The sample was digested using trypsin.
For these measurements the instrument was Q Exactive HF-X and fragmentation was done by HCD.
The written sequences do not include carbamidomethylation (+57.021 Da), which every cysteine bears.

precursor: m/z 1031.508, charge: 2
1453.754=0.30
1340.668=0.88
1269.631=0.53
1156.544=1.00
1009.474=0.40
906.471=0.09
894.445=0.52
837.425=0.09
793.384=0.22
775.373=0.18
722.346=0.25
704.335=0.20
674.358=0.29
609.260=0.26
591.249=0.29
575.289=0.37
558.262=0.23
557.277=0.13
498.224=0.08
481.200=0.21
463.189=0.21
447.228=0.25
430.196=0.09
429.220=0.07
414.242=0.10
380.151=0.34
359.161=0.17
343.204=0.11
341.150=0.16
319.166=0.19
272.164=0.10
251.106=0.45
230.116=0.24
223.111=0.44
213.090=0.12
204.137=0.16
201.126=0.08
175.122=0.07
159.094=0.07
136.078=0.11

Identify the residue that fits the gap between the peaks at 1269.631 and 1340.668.
The peaks are 71.037 apart, matching alanine (A) with residue mass 71.037.

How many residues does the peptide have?
The peptide is 18 residues long.

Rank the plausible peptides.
{"SYETQIAIFDGYVQQDGK": "confident, 99%"}

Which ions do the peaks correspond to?
136.078  imm Y
204.137  y2
223.111  a2
230.116  int(TQ)
251.106  b2
319.166  y3
341.150  int(ETQ-H2O)
343.204  int(TQI)
359.161  int(ETQ)
380.151  b3
414.242  int(TQIA)
429.220  y4-H2O
430.196  y4-NH3
447.228  y4
463.189  b4-H2O
481.200  b4
557.277  y5-H2O
558.262  y5-NH3
575.289  y5
591.249  b5-H2O
609.260  b5
674.358  y6
704.335  b6-H2O
722.346  b6
775.373  b7-H2O
793.384  b7
837.425  y7
894.445  y8
906.471  b8
1009.474  y9
1156.544  y10
1269.631  y11
1340.668  y12
1453.754  y13

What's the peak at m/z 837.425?
The signal at m/z 837.425 corresponds to y7, namely the last 7 residues (YVQQDGK), charge 1+.

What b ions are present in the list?
b2, b3, b4, b5, b6, b7 and b8.

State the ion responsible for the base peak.
m/z 1156.544 is assigned as y10, that is, the last 10 residues (FDGYVQQDGK), charge 1+.